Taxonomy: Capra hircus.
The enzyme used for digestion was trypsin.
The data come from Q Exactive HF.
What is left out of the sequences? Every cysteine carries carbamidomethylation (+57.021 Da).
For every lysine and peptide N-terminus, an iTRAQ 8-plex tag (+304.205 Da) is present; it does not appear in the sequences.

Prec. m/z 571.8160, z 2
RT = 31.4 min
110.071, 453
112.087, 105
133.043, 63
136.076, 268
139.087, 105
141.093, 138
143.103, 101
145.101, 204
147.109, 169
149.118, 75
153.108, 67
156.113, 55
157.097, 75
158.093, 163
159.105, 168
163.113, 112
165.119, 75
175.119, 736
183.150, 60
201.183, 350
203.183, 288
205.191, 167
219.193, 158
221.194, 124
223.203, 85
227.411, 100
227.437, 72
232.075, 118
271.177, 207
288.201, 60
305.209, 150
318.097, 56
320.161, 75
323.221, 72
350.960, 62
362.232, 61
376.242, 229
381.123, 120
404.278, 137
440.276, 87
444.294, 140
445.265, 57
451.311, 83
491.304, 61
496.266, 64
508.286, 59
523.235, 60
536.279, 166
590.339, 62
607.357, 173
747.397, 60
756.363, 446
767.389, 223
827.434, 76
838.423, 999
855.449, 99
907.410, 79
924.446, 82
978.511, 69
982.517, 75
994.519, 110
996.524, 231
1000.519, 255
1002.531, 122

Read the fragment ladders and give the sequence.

For the precursor at m/z 571.8160 in charge state 2+, the neutral mass is 1141.617 Da.

The y ladder begins at 19.018 (water plus a proton) and is read from the C-terminus:
y1 175.119: +156.101 = R
y2 288.201: +113.082 = L/I
y 444.294: +156.093 = a mass that would fit R, or G + V
y 607.357: +163.063 = Y
y 767.389: +160.032 = C(+57.02)
Gap from the last y ion to MH+: 375.24 = A with the terminal +304.21

The b series goes from the N-terminus, and its starting value is a proton (1.007):
b2 536.279: +535.272 = a mass that would fit A + C(+57.02), after taking off the terminal +304.21
b4 756.363: +220.084 = a mass that would fit G + Y
b5 855.449: +99.086 = V
From the last b ion to the whole peptide (MH+ - H2O): 269.17 = a stretch that the mass alone does not identify

b 756.363 plus y 444.294 differs from the neutral mass plus two protons by 57.02 = G

The spectrum is assigned to ACYGVLR, calculated mass 1141.622 Da. The steps do not tell L from I, so the letters chosen there are not shown by the ladders.

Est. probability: 99%
Matched peaks: 175.119 is y1, 756.363 is b4, 136.076 is imm(Y), 767.389 is y6, 271.177 is y2-NH3, 607.357 is y5, 536.279 is b2, 158.093 is y1-NH3, 444.294 is y4, 381.123 is internal-CYG, 112.087 is imm(R-NH3), 855.449 is b5, 827.434 is a5, 320.161 is internal-YGV, 133.043 is imm(C(cam)), 590.339 is y5-NH3, 288.201 is y2, 508.286 is a2